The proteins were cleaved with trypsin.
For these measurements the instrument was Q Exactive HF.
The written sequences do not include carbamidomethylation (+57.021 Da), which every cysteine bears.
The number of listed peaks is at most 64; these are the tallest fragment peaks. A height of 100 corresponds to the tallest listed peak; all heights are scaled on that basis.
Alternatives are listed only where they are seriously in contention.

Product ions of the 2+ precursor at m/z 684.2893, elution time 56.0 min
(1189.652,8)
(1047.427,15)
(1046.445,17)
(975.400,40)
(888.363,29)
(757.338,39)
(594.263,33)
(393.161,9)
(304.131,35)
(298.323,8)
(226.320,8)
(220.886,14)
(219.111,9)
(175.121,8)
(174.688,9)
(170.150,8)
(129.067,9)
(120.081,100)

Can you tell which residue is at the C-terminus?
Arginine, i.e. R.

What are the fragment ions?
175.12 = y1 | 594.26 = y5 | 757.34 = y6 | 888.36 = y7 | 975.40 = y8 | 1046.45 = y9 | 304.13 = b3-H2O | 120.08 = immonium F

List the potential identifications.
SSFASMYSACTR - high, 99%

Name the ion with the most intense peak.
m/z 120.081 is due to immonium F, that is, the immonium ion of phenylalanine.